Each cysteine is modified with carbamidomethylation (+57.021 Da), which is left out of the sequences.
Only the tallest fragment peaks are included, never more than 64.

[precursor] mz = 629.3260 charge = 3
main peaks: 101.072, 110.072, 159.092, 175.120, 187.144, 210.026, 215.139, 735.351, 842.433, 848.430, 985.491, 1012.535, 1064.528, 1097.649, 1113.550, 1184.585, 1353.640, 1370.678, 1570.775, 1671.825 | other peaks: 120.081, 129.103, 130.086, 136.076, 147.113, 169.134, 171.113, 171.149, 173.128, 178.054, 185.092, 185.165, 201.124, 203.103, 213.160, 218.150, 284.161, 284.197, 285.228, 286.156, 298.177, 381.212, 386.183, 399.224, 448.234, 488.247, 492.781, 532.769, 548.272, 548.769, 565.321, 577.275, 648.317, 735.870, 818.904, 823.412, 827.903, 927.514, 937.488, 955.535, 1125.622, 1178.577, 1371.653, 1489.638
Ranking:
1. TLTTVWAQHLSAECLR (prob. 99%)
Chemical formula: C82H132N24O25S | Calculated mass: 1884.9516 Da | Error: +2.4 ppm | Bonds covered: 12 of 15 | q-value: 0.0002 | Protein match: Ribosomal protein L3, putative (ACA1_264110, L8H1X4) | Position in protein: 101-116 | Species: Acanthamoeba castellanii
Fragment annotation: 175.120 (y1), 448.234 (y3), 577.275 (y4), 648.317 (y5), 735.351 (y6), 848.430 (y7), 985.491 (y8), 1113.550 (y9), 1184.585 (y10), 1370.678 (y11), 1570.775 (y13), 1671.825 (y14), 215.139 (b2), 548.272 (y9-H2O++), 548.769 (y9-NH3++), 1353.640 (y11-NH3), 827.903 (y14-NH3++), 298.177 (b3-H2O), 399.224 (b4-H2O), 187.144 (a2), 173.128 (internal-TV-CO), 185.092 (internal-TT-H2O), 201.124 (internal-TV), 203.103 (internal-TT), 286.156 (internal-VW), 386.183 (internal-WAQ), 488.247 (internal-TTVW), 101.072 (imm Q), 110.072 (imm H), 159.092 (imm W)

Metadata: Derived from Acanthamoeba castellanii str. Neff. Cysts bead-beaten, cyst walls purified on Percoll gradient and membrane filtration, reduced, alkylated, trypsin or chymotrypsin digestion; C18 nanoUPLC, 2-40% ACN gradient 40 or 90 min, Q Exactive or Q Exactive HF, data-dependent. Sample conditions: strain: Neff; material: purified mature cyst walls. Enzymatic digestion was performed using trypsin.